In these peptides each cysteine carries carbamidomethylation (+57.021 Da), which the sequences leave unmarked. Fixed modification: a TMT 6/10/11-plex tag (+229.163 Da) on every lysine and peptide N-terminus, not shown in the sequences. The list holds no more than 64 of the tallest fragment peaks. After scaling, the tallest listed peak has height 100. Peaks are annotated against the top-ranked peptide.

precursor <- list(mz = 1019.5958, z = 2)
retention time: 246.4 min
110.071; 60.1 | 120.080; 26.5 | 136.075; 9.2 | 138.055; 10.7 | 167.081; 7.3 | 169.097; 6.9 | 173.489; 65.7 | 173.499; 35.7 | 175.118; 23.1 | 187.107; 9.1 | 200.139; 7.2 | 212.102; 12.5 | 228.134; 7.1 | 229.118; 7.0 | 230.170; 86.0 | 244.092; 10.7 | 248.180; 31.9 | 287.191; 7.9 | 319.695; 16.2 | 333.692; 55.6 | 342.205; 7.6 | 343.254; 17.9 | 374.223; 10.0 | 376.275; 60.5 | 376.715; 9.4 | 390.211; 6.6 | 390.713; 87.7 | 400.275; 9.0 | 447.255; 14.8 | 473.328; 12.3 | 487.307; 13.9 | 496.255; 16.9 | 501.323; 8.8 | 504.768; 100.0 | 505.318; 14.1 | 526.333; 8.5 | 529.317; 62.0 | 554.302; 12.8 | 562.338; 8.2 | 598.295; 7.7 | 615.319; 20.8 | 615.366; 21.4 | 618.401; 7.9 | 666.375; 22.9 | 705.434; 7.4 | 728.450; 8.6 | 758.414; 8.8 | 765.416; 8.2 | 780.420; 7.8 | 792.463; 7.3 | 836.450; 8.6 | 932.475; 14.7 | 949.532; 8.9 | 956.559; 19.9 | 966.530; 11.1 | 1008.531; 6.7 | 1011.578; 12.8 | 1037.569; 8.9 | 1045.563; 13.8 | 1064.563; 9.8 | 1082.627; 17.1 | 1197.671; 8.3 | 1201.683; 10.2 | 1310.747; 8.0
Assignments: 175.118 y1 | 230.170 tag ion | 287.191 b1 | 374.223 b2 | 390.211 y3 | 487.307 b3 | 598.295 y5-NH3 | 615.319 y5 | 615.366 b4 | 728.450 b5 | 956.559 b7 | 1082.627 y9 | 1310.747 y11
Sequence: GSLQILDQLLLPQQSR
Assignment confidence: 0.90
Mass error: -0.7 ppm
Share of listed intensity explained: 20%
Bonds covered: 9 of 15
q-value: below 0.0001
Source protein: Methylthioribose-1-phosphate isomerase (MRI1, A0A8D1Q6A0)
Location: 50-65
Protein's organism: Sus scrofa
Precursor neutral mass: 2037.177 Da
Order taken from the database: L6-D7, Q8-L11, P12-Q13, Q14-S15

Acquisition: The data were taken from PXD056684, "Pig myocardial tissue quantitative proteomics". Species of origin: Sus scrofa domesticus. Sample details: strain: Large White; material: myocardial tissue. Protein cleavage by trypsin. Recorded with HCD fragmentation (instrument: Orbitrap Fusion).